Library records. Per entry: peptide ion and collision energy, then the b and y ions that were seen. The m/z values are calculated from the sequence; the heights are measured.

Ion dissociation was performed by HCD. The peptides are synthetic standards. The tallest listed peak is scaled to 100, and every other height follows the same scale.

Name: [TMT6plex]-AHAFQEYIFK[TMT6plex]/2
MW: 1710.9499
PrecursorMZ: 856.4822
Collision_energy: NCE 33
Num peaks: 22
301.207 86 b1
376.276 82 y1
392.719 6 b5(2+)
438.266 100 b2
457.240 14 b6(2+)
509.303 90 b3
523.344 94 y2
538.772 9 b7(2+)
636.428 37 y3
656.372 39 b4
706.382 23 y9(2+)
784.430 29 b5
799.492 46 y4
913.473 37 b6
928.534 28 y5
1056.593 26 y6
1076.536 33 b7
1189.620 22 b8
1203.661 34 y7
1274.698 23 y8
1336.689 8 b9
1411.757 13 y9

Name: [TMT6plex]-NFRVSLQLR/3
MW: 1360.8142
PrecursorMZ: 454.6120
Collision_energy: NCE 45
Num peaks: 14
175.119 100 y1
288.203 15 y2
324.195 21 b3(2+)
344.213 56 b1
373.729 4 b4(2+)
416.262 13 y3
417.245 23 b5(2+)
473.787 8 b6(2+)
491.282 34 b2
529.346 12 y4
537.817 6 b7(2+)
616.378 36 y5
715.446 22 y6
833.483 3 b5

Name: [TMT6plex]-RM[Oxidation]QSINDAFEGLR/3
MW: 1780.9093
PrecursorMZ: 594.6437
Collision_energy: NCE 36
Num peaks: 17
175.119 64 y1
193.639 7 b1(2+)
345.224 64 y3
374.702 7 b4(2+)
474.267 29 y4
545.779 43 b7(2+)
581.298 21 b8(2+)
621.336 43 y5
654.832 14 b9(2+)
692.373 100 y6
719.353 7 b10(2+)
747.864 14 b11(2+)
807.400 36 y7
921.442 57 y8
1034.526 14 y9
1121.559 7 y10
1249.617 7 y11

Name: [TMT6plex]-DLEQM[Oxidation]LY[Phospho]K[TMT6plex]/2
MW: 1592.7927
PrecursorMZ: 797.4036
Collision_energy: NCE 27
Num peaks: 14
345.197 100 b1
376.276 41 y1
458.281 50 b2
587.324 89 b3
619.305 33 y2
715.382 52 b4
732.389 35 y3
862.418 22 b5
879.425 20 y4
975.502 13 b6
1007.483 7 y5
1136.526 11 y6
1218.531 9 b7
1249.610 23 y7

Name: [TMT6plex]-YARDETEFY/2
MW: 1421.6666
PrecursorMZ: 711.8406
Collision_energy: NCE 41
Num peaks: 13
182.081 100 y1
329.150 43 y2
368.203 100 b4(2+)
393.234 74 b1
432.724 45 b5(2+)
464.271 71 b2
483.248 26 b6(2+)
547.769 88 b7(2+)
620.372 19 b3
864.441 26 b5
965.489 17 b6
1030.448 40 y8
1094.532 36 b7

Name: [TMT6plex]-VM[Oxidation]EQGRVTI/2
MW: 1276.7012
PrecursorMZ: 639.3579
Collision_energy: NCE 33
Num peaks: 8
233.150 75 y2
329.239 100 b1
473.753 100 b6(2+)
523.287 25 b7(2+)
573.811 75 b8(2+)
605.317 75 b3
673.399 75 y6
949.477 25 y8

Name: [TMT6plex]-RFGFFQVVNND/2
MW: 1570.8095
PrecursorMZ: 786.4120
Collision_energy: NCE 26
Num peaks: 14
248.088 18 y2
362.131 24 y3
461.199 11 y4
506.782 38 b6(2+)
556.316 56 b7(2+)
605.850 100 b8(2+)
662.872 82 b9(2+)
719.893 98 b10(2+)
737.430 13 b4
884.498 16 b5
1012.557 29 b6
1111.625 43 b7
1210.693 68 b8
1324.736 26 b9

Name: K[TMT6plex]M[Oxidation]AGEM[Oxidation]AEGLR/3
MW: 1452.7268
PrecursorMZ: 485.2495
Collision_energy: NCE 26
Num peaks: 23
175.119 19 y1
253.154 42 b2(2+)
288.203 6 y2
288.672 52 b3(2+)
317.183 37 b4(2+)
345.224 43 y3
346.673 28 y6(2+)
381.704 31 b5(2+)
411.195 11 y7(2+)
439.705 10 y8(2+)
455.222 36 b6(2+)
474.267 58 y4
490.741 17 b7(2+)
505.301 100 b2
545.304 99 y5
555.262 7 b8(2+)
576.338 32 b3
633.359 21 b4
692.340 90 y6
762.402 26 b5
821.382 43 y7
878.404 32 y8
949.441 38 y9

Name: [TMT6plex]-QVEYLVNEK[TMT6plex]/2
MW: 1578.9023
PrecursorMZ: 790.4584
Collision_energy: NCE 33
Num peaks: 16
358.229 100 b1
376.276 55 y1
457.297 45 b2
505.318 26 y2
586.340 77 b3
619.361 70 y3
718.430 46 y4
749.403 64 b4
831.514 39 y5
862.487 64 b5
961.556 47 b6
994.577 40 y6
1075.599 16 b7
1123.620 42 y7
1204.641 22 b8
1222.688 46 y8

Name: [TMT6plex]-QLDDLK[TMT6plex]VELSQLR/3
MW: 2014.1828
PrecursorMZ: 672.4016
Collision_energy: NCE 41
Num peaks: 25
175.119 66 y1
288.203 9 y2
358.229 54 b1
416.262 5 y3
471.313 14 b2
503.294 12 y4
586.358 100 b6(2+)
601.377 9 y8(2+)
616.378 37 y5
635.892 30 b7(2+)
657.919 92 y9(2+)
700.414 73 b8(2+)
701.367 73 b4
715.432 47 y10(2+)
745.420 20 y6
756.956 18 b9(2+)
772.946 12 y11(2+)
800.472 25 b10(2+)
829.488 25 y12(2+)
844.489 25 y7
864.501 13 b11(2+)
921.043 21 b12(2+)
1201.747 5 y8
1314.831 2 y9
1544.885 2 y11

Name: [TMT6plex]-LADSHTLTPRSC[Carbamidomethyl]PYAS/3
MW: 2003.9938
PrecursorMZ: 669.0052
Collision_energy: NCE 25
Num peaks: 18
106.050 8 y1
177.087 33 y2
377.208 61 b5(2+)
427.732 100 b6(2+)
437.203 19 y4
484.274 31 b7(2+)
529.318 89 b3
534.798 44 b8(2+)
616.350 44 b4
738.849 72 y13(2+)
753.409 25 b5
784.906 58 b12(2+)
914.964 86 b14(2+)
937.420 64 y8
950.483 28 b15(2+)
1038.467 53 y9
1151.551 44 y10
1252.599 28 y11

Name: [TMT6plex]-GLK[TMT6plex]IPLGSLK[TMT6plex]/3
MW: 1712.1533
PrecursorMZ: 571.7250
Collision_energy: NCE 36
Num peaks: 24
287.192 6 b1
376.276 23 y1
379.270 54 b3(2+)
400.276 7 b2
435.812 100 b4(2+)
484.339 5 b5(2+)
489.360 9 y2
540.881 31 b6(2+)
569.392 12 b7(2+)
576.392 12 y3
612.908 16 b8(2+)
633.413 55 y4
657.450 7 y8(2+)
669.450 8 b9(2+)
713.992 5 y9(2+)
746.497 16 y5
757.534 16 b3
843.550 100 y6
870.618 16 b4
956.634 9 y7
1080.755 2 b6
1137.776 2 b7
1224.808 2 b8
1337.892 1 b9

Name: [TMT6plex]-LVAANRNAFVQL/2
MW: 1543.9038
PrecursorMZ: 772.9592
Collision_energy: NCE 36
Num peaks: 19
132.102 9 y1
260.160 13 y2
343.254 100 b1
427.774 20 b6(2+)
442.323 45 b2
484.796 13 b7(2+)
513.360 26 b3
520.314 15 b8(2+)
584.397 22 b4
593.848 60 b9(2+)
643.383 40 b10(2+)
698.440 13 b5
707.412 71 b11(2+)
961.521 10 y8
1032.558 11 y9
1103.596 34 y10
1186.689 13 b9
1202.664 56 y11
1285.758 10 b10